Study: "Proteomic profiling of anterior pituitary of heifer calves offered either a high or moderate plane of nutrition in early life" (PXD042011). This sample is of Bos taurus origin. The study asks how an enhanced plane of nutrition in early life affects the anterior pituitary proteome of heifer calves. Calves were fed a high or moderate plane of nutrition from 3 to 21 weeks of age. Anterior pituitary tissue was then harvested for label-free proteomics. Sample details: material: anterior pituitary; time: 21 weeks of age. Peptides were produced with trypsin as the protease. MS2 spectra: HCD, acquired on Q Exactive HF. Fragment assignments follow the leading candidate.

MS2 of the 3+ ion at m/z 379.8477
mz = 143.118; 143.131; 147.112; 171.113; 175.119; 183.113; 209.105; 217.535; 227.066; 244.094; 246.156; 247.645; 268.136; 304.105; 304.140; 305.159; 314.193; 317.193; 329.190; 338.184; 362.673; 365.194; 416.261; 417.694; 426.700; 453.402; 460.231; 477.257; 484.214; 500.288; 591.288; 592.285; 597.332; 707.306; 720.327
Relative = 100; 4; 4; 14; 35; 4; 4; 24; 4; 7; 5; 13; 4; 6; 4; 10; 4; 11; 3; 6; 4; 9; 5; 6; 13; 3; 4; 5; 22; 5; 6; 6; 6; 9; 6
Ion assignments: {"y1 +R": 175.12, "y3^2+ +YR": 247.65, "y4^2+ +D": 305.16, "y5^2+ +D": 362.67, "y6^2+ +Q": 426.70, "y7^2+ +D": 484.21, "b2 +GL": 171.11, "y2-17": 314.19, "y3-17": 477.26, "y4-17": 592.29, "y5-17": 707.31, "y6-18^2+": 417.69, "a2": 143.12, "DQ internal": 244.09}
Peptide call: GLDQDDYRR 0.99
Molecular formula: C46H72N16O18
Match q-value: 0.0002
From protein: Tight junction protein 2 (TJP2, A0A3Q1NJS7)